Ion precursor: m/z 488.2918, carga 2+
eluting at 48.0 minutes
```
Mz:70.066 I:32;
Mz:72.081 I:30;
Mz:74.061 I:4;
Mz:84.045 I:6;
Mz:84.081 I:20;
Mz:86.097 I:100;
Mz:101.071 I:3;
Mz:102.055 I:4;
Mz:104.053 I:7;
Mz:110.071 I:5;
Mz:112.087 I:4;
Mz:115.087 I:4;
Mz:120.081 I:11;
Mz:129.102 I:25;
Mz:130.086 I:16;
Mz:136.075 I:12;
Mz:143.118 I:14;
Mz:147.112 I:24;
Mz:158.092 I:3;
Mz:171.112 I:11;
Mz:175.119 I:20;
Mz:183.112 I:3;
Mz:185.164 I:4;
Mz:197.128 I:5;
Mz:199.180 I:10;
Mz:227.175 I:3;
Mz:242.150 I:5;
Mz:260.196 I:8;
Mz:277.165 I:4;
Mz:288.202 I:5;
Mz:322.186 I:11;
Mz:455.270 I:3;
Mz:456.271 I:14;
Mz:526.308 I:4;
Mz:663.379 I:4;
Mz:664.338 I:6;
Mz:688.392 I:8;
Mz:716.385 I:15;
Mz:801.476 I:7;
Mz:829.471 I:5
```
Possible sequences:
1. RWLPYLK (confidence 99%)
Chemical formula: C49H74N12O9; Monoisotopic mass: 974.5702 Da; Cleavages seen: 4 of 6; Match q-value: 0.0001; Stretches of unproven order: R1-L3
Fragment matches: 86.097: immonium L/I | 70.066: immonium P | 129.102: y1-H2O | 147.112: y1 | 84.081: immonium K-NH3 | 130.086: y1-NH3 | 716.385: b5 | 456.271: b3 | 136.075: immonium Y | 688.392: a5 | 260.196: y2 | 801.476: a6 | 829.471: b6 | 277.165: b4 2+ | 112.087: immonium R-NH3

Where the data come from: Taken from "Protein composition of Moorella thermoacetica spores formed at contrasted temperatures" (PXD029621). Species: Moorella thermoacetica ATCC 39073. The study asks how sporulation temperature affects the structure and protein composition of Moorella thermoacetica spores. Spores were produced at the optimal (55 °C) or low-limit (45 °C) temperature, and total spore protein extracts were compared by label-free shotgun proteomics on three biological replicates per temperature. The proteins had been digested by trypsin. Note that the data were acquired on Exactive Plus with HCD fragmentation.